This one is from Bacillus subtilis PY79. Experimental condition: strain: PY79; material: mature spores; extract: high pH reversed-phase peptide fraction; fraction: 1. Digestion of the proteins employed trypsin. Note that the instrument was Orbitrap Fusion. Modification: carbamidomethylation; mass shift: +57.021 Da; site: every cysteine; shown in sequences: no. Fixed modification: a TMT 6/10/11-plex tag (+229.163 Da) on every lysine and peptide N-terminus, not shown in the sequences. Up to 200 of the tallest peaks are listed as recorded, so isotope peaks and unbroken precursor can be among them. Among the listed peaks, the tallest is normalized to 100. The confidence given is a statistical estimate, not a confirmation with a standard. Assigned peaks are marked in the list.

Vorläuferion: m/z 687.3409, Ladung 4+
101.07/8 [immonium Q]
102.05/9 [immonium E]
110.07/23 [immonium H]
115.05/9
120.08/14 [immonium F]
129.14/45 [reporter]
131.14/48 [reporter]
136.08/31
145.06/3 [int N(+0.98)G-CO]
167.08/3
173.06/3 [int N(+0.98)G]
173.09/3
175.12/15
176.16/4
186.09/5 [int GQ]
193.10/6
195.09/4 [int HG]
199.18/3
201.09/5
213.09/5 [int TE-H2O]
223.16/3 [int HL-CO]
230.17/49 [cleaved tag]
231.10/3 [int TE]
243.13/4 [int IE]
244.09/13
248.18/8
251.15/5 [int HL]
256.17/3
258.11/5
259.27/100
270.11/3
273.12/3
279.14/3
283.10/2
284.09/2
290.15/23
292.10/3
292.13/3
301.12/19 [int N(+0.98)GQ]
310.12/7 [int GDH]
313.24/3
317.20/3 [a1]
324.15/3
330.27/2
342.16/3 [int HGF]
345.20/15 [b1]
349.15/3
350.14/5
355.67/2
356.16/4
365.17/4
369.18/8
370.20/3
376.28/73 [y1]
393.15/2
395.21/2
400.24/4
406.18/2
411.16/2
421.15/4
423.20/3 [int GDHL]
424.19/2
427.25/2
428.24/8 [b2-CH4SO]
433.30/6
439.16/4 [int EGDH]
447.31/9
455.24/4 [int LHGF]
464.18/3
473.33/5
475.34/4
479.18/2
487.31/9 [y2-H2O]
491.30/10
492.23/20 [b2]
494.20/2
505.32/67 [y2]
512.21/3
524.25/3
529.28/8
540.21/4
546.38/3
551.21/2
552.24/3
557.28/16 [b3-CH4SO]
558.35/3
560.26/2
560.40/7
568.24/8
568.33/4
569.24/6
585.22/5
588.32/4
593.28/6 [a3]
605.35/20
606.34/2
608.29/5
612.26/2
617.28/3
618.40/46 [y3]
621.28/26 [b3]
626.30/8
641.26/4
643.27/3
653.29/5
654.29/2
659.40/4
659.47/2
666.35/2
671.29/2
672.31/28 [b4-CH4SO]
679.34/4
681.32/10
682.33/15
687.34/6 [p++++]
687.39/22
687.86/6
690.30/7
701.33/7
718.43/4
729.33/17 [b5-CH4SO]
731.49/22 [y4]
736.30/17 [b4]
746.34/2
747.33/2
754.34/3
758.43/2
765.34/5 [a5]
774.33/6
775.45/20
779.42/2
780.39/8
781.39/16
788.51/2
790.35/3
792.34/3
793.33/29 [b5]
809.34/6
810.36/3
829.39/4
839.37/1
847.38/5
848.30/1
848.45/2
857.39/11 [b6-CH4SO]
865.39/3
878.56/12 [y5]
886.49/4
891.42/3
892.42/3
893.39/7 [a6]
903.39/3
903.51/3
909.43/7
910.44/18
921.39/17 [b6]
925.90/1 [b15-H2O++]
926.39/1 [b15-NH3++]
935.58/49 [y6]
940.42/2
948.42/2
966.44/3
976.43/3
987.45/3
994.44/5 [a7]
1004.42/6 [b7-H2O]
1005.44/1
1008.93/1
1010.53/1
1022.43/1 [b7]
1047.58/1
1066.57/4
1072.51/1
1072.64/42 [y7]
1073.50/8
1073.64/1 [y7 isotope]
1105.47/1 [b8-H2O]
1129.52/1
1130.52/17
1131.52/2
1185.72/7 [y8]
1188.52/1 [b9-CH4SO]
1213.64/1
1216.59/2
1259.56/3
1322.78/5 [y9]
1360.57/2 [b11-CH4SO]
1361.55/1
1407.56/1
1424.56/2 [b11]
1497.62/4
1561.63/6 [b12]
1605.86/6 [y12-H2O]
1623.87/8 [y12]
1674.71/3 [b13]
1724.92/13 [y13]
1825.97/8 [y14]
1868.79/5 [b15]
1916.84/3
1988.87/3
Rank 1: DM(+15.99)EN(+0.98)GQTTEGDHLHGFLIEK
P(correct): 50%
Competing matches: DM(+15.99)EN(+0.98)GQTTEGDHLHGFLLEK (confidence 50%)
Neutral mass: 2745.334 Da